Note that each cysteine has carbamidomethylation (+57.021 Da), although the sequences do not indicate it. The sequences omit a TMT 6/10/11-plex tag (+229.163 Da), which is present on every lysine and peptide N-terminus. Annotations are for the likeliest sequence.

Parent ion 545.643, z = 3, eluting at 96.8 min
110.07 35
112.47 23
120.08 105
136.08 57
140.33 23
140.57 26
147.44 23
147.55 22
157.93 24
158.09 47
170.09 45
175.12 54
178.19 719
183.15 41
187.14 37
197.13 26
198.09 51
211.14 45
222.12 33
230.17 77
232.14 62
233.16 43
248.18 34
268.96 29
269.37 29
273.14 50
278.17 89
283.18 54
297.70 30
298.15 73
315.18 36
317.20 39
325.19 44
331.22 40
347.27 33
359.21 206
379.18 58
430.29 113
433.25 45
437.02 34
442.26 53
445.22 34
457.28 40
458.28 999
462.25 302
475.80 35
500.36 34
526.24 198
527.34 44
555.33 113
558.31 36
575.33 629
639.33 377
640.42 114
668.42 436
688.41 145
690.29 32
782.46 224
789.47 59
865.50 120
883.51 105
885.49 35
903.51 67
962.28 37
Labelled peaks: 120.08 = F immonium, 158.09 = y1-NH3+, 175.12 = y1+, 183.15 = internal PL-CO, 197.13 = internal VP, 211.14 = internal PL, 230.17 = cleaved tag, 232.14 = y2+, 315.18 = y3-CH4SO+, 325.19 = internal PLN, 331.22 = a1+, 359.21 = b1+, 379.18 = y3+, 430.29 = a2+, 458.28 = b2+, 462.25 = y4-CH4SO+, 526.24 = y4+, 527.34 = a3+, 555.33 = b3+, 575.33 = y5-CH4SO+, 639.33 = y5+, 640.42 = a4+, 668.42 = b4+, 688.41 = y6-CH4SO+, 782.46 = b5+, 789.47 = y7-CH4SO+, 865.50 = b6-H2O+, 883.51 = b6+, 903.51 = y8-CH4SO+
Putative IDs: {"EVPLNTIIFM[Oxidation]GR": 0.99}
Modified residues: oxidation on M10
Calculated mass: 1633.9065 Da
Species: Homo sapiens
Order not fixed by the main ion series: none

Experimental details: The origin of the sample is Homo sapiens. The peptides come from proteins digested with trypsin. Note that the data were acquired on Q Exactive with HCD fragmentation.